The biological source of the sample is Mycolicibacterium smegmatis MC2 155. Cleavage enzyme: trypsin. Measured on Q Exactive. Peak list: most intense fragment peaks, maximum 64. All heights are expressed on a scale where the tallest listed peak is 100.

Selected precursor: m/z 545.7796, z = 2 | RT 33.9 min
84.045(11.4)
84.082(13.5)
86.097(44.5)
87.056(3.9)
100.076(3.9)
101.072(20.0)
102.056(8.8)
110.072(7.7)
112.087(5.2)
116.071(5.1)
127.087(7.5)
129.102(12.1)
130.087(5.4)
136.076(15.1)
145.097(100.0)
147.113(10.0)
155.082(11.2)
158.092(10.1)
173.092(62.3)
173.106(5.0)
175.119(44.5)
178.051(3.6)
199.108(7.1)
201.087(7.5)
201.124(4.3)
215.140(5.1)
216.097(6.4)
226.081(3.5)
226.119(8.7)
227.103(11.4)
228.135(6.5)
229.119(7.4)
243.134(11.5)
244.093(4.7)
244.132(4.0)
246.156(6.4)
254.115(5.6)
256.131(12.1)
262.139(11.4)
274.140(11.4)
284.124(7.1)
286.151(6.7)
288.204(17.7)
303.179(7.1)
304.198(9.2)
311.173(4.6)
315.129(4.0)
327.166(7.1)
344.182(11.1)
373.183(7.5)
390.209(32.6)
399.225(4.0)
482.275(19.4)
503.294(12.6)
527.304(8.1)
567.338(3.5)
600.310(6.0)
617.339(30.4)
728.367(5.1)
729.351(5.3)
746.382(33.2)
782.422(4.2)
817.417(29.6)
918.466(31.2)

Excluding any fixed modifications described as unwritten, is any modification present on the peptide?
Negative.

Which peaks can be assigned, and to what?
* 145.097 = a2
* 173.092 = b2
* 175.119 = y1
* 86.097 = L/I immonium
* 746.382 = y6
* 390.209 = y3
* 918.466 = y8
* 617.339 = y5
* 817.417 = y7
* 101.072 = Q immonium
* 503.294 = y4
* 256.131 = b3-H2O
* 274.140 = b3
* 84.045 = E-H2O immonium
* 155.082 = b2-H2O
* 158.092 = y1-NH3
* 102.056 = E immonium
* 226.119 = ATA-H2O internal
* 201.087 = AE internal
* 373.183 = y3-NH3
* 327.166 = b4-H2O
* 303.179 = y2
* 286.151 = y2-NH3
* 228.135 = NI internal
* 216.097 = SQ internal
* 600.310 = y5-NH3
* 729.351 = y6-NH3
* 112.087 = R-NH3 immonium
* 728.367 = y6-H2O
* 244.093 = EN internal
* 201.124 = IS internal
* 244.132 = ATA internal
* 315.129 = AEN internal
* 87.056 = N immonium
* 226.081 = EN-H2O internal

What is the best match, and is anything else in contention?
- TATAENISQR, 99%

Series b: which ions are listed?
b2 and b3.

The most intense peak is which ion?
m/z 145.097 represents a2, namely the first 2 residues (TA), charge 1+, minus CO.

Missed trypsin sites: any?
The peptide contains none.